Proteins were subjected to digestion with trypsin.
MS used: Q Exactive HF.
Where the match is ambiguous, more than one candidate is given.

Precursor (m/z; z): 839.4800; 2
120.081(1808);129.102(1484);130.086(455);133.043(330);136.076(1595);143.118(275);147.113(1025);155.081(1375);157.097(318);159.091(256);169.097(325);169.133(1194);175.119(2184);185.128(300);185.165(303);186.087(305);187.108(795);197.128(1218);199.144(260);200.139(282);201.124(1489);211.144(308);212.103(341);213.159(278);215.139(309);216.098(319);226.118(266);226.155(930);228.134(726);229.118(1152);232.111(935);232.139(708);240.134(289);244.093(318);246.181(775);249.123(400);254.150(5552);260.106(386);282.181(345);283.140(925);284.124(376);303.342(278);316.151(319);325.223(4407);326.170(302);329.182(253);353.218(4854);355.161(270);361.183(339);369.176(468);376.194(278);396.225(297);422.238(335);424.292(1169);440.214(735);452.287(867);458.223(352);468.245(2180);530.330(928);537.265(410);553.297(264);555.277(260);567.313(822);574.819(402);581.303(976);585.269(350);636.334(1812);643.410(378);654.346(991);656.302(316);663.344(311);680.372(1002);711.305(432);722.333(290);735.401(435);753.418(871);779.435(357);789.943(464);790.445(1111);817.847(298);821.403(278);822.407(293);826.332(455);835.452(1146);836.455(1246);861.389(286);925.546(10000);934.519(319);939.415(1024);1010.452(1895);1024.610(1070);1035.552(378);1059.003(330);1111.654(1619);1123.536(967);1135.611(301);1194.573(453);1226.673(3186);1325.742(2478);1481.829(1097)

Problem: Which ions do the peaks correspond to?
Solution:
- 129.102: y1-18
- 130.086: y1-17
- 147.113: y1
- 155.081: PG internal
- 157.097: GV internal
- 169.097: PA internal
- 169.133: a2
- 186.087: AN internal
- 187.108: SV internal
- 197.128: b2
- 199.144: VV internal
- 200.139: NL-28 internal
- 226.155: a3
- 228.134: NL internal
- 246.181: y2
- 254.150: b3
- 283.140: PAN internal
- 325.223: a4
- 353.218: b4
- 396.225: PANL internal
- 424.292: a5
- 452.287: b5
- 468.245: PGVVD internal
- 530.330: y5
- 555.277: PGVVDS internal
- 567.313: b6
- 581.303: PANLGQ internal
- 636.334: b7-18
- 643.410: y6
- 654.346: b7
- 735.401: b8-18
- 753.418: b8
- 789.943: y16^2+
- 925.546: y9
- 1024.610: y10
- 1035.552: b11
- 1111.654: y11
- 1226.673: y12
- 1325.742: y13
- 1481.829: y15

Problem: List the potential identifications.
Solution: VPGVVDSVPANLGQVVK
Confidence: 0.99

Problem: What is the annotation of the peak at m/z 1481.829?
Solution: The annotation at m/z 1481.829 is y15, which stands for the last 15 residues (GVVDSVPANLGQVVK), charge 1+.

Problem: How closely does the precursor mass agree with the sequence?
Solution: The m/z should be 839.4803 in theory, so the error is -0.4 ppm.